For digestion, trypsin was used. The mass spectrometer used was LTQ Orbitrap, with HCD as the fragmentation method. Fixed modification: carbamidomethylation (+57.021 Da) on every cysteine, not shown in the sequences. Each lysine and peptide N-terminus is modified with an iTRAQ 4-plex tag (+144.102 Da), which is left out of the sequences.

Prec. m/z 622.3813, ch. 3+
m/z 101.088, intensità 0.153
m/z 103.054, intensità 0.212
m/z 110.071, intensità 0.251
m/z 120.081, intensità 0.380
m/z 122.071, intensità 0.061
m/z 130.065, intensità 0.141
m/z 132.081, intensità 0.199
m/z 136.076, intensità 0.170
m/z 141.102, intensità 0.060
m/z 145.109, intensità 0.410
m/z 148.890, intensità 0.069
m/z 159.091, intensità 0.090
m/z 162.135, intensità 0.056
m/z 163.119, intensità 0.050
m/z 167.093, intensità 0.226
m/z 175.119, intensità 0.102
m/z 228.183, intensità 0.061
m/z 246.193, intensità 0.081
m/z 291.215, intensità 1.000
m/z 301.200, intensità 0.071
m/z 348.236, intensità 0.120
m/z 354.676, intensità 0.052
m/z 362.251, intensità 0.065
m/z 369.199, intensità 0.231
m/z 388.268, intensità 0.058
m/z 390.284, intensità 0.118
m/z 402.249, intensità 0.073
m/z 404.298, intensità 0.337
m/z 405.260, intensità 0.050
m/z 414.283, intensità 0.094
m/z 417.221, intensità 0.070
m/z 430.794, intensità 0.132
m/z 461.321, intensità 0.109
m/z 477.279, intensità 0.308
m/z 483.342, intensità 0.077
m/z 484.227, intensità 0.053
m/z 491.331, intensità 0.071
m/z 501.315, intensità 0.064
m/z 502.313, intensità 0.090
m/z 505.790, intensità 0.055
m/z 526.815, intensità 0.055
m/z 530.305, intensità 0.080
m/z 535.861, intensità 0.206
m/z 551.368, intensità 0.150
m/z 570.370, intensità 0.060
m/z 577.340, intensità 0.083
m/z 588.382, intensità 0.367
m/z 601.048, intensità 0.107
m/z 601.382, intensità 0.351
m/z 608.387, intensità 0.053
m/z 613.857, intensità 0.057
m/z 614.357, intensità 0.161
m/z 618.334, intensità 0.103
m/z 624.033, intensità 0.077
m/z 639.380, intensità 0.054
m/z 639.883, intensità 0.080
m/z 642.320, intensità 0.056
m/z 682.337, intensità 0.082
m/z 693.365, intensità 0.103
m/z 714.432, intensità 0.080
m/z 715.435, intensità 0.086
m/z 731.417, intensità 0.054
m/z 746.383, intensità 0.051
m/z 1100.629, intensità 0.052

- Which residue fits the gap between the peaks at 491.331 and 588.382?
  gap=97.051; residue=proline (P); residue mass=97.053

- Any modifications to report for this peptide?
  Yes, report oxidation on M1.

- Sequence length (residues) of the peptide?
  Length: 13 residues.

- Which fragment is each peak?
  y1	291.22
y2	390.28
y3	491.33
y4	588.38
y5++	430.79
y7++	535.86
b5	682.34
b9++	639.38
y4-H2O	570.37
b5-CH4SO	618.33
b6-CH4SO	731.42
prec-CH4SO+++	601.05
internal PLK	483.34
immonium F	120.08
cleaved tag	145.11
b9++ iso1	639.88

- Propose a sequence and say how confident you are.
  1) M[Oxidation]VSGFIPLKPTVK, probability 99%

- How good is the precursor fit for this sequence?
  The error is 0.0 ppm relative to the theoretical m/z of 622.3813.

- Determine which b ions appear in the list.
  b5 and b9.

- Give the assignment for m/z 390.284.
  What appears at m/z 390.284 is y2, namely the last 2 residues (VK), charge 1+.